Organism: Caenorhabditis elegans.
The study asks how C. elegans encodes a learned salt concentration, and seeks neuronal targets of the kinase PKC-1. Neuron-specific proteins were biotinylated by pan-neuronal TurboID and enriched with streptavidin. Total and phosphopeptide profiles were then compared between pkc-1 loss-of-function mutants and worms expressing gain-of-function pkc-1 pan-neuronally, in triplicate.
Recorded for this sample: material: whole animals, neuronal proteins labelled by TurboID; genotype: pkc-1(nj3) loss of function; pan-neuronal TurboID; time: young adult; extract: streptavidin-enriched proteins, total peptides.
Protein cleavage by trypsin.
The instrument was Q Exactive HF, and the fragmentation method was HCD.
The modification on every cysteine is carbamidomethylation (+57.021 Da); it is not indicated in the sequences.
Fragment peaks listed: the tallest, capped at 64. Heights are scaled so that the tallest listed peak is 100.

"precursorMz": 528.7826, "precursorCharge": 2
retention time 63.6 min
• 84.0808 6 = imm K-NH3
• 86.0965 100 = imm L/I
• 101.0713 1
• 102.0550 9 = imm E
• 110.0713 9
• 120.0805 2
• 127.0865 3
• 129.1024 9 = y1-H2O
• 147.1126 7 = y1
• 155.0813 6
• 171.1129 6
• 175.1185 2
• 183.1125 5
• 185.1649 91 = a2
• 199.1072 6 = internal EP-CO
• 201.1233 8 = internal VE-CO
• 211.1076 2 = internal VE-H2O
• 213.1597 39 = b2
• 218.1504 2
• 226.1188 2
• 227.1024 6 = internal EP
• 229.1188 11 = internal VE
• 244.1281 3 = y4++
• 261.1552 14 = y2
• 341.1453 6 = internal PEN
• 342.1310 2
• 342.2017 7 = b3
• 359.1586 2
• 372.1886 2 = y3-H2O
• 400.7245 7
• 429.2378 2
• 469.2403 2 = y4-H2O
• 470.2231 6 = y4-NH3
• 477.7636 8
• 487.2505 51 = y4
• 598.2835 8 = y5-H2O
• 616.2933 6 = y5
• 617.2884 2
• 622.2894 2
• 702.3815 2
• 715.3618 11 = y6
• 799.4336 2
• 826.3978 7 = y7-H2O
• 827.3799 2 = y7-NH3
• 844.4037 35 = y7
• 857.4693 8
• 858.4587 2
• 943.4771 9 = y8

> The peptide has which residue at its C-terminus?
It is lysine (K).

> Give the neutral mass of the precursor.
A neutral mass of 1055.551 Da follows from (m/z − 1.00728) × 2.

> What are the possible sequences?
- IVEVEPENK | firm, 99%

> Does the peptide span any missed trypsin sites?
Zero.